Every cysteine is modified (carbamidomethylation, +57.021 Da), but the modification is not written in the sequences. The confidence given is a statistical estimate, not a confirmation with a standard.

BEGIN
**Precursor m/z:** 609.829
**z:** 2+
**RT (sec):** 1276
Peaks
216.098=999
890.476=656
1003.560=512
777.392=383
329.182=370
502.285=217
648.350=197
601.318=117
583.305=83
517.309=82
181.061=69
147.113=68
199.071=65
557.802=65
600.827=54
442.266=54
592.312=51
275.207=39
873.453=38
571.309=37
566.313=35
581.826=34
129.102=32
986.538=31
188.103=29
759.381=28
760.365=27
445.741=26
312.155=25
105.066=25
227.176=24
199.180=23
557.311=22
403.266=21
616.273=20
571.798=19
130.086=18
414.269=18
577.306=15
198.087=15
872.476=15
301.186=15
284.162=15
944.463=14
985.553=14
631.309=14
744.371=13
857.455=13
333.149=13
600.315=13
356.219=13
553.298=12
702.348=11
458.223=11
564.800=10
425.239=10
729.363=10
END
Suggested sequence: SQILEMNQKK, confident, 99%
Peak labels: [(147.113, "y1 +K"), (275.207, "y2 +K"), (403.266, "y3 +Q"), (517.309, "y4 +N"), (648.350, "y5 +M"), (777.392, "y6 +E"), (890.476, "y7 +L"), (445.741, "y7^2"), (1003.560, "y8 +I"), (502.285, "y8^2"), (566.313, "y9^2 +Q"), (216.098, "b2 +SQ"), (329.182, "b3 +I"), (442.266, "b4 +L"), (571.309, "b5 +E"), (702.348, "b6 +M"), (129.102, "y1-18"), (130.086, "y1-17"), (759.381, "y6-18"), (760.365, "y6-17"), (873.453, "y7-17"), (985.553, "y8-18"), (986.538, "y8-17"), (557.311, "y9-18^2"), (557.802, "y9-17^2"), (198.087, "b2-18"), (199.071, "b2-17"), (312.155, "b3-17"), (425.239, "b4-17"), (553.298, "b5-18"), (188.103, "a2"), (301.186, "a3"), (414.269, "a4"), (600.827, "parent-18^2"), (601.318, "parent-17^2"), (199.180, "int IL-28"), (227.176, "int IL"), (356.219, "int ILE")]

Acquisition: Sample conditions: run type: standard. Method used for fragmentation: HCD. Origin: chemical peptide synthesis.